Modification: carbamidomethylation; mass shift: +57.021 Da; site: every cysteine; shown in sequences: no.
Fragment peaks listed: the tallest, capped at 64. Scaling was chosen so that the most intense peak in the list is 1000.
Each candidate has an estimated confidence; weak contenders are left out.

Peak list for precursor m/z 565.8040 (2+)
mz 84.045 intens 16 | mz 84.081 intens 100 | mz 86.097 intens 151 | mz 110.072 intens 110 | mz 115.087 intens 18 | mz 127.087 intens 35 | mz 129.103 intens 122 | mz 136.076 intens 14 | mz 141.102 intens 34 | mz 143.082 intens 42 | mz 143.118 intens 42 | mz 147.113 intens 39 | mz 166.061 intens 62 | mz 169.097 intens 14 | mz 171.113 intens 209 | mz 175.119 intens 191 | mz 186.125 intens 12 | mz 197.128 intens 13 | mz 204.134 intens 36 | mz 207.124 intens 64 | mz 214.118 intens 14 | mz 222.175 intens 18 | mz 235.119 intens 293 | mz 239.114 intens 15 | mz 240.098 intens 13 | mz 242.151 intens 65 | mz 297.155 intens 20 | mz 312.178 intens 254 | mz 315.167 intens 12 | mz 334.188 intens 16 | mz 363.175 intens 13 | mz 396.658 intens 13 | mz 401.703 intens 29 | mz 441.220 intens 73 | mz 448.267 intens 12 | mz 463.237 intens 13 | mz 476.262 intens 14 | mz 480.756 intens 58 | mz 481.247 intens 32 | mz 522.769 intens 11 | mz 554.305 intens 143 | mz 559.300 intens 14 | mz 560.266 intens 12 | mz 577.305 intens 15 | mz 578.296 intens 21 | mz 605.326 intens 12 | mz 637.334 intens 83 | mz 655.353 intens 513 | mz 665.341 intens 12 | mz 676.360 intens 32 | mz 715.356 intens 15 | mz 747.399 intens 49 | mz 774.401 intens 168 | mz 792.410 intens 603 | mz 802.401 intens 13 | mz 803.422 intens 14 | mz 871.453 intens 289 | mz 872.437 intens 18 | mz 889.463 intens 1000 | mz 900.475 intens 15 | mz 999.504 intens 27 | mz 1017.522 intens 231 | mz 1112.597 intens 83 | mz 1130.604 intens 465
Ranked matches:
1. IGAPHTLEHR 90%
Mods: none; Molecular formula: C49H79N17O14; Error: -5.1 ppm; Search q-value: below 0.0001; Protein match: Inorganic pyrophosphatase (BJF96_g1998, A0A2J8CCJ2); Residues: 10-19; Taxon: Verticillium dahliae; Precursor neutral mass: 1129.593 Da
Peak annotations:
Imm-E-H2O: 84.045
Imm-L/I: 86.097
Imm-H: 110.072
AP-CO internal: 141.102
a2: 143.118
AP internal: 169.097
b2: 171.113
y1: 175.119
PH-CO internal: 207.124
PH internal: 235.119
HT internal: 239.114
b3: 242.151
y2: 312.178
GAPH internal: 363.175
y3: 441.220
a5: 448.267
b5: 476.262
y8++: 480.756
y4: 554.305
b6-H2O: 559.300
b6: 577.305
PHTLE internal: 578.296
y5: 655.353
PHTLEH internal: 715.356
y6-H2O: 774.401
y6: 792.410
y7-H2O: 871.453
y7-NH3: 872.437
y7: 889.463
y9-H2O: 999.504
y9: 1017.522
precursor: 1130.604

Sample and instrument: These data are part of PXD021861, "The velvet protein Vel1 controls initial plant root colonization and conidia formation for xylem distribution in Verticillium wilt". The sample comes from Verticillium dahliae JR2. Recorded for this sample: strain: JR2; material: mycelium; medium: potato dextrose medium; time: 72 h growth; extract: GFP-Trap affinity pull-down. The proteins were cleaved with trypsin. Spectrometer: Q Exactive HF. The software merged each recognised isotope cluster into one peak at charge 1.